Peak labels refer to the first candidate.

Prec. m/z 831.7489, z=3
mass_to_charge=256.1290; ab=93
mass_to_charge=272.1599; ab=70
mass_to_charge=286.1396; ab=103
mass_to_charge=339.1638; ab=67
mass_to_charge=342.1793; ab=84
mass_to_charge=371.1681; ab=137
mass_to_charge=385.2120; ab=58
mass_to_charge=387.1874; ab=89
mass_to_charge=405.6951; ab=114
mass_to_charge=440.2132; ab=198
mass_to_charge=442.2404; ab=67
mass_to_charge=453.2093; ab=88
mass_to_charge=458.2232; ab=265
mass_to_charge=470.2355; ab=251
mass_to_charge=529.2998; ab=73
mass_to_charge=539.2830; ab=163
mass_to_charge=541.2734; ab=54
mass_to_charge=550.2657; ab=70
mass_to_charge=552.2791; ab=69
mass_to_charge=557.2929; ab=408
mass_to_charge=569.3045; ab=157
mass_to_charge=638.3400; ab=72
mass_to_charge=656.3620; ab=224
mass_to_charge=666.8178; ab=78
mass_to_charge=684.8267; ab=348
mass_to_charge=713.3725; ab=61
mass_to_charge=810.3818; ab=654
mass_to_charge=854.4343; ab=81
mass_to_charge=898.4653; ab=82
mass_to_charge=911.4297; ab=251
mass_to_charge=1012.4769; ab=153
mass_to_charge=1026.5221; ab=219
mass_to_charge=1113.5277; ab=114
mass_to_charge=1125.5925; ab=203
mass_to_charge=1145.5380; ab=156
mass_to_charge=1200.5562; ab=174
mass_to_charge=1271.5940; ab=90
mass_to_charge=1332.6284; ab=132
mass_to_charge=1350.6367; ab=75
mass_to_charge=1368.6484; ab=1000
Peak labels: 550.2657 (y5), 810.3818 (y7), 405.6951 (y7++), 911.4297 (y8), 1012.4769 (y9), 1113.5277 (y10), 1200.5562 (y11), 1271.5940 (y12), 1368.6484 (y13), 684.8267 (y13++), 272.1599 (b3), 387.1874 (b4), 458.2232 (b5), 557.2929 (b6), 656.3620 (b7), 898.4653 (b10), 1026.5221 (b11), 1125.5925 (b12), 1350.6367 (y13-H2O), 440.2132 (b5-H2O), 539.2830 (b6-H2O), 529.2998 (a6), 256.1290 (int. PAS), 286.1396 (int. AVD), 342.1793 (int. VGGQ), 371.1681 (int. GGQQ)
Sequence: TAVDAVVGGQQVPASTTTPYGC[Carbamidomethyl]SVK (very strong, 99%)
Calculated monoisotopic mass: 2492.2217 Da | Matched intensity: 80% | Source protein: Thioredoxin domain-containing protein (MXAN_0290, Q1DFK3) | Residues: 166-190 | Organism: Myxococcus xanthus | Precursor neutral mass: 2492.225 Da

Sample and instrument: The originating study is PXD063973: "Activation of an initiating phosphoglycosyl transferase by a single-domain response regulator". Organism of origin: Myxococcus xanthus DK 1622. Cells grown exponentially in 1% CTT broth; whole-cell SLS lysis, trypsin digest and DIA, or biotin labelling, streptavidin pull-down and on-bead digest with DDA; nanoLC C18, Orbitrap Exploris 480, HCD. Sample conditions: strain: DK1622 background; material: cells. Digestion: trypsin. Spectra were recorded on Orbitrap Exploris 480 using HCD fragmentation.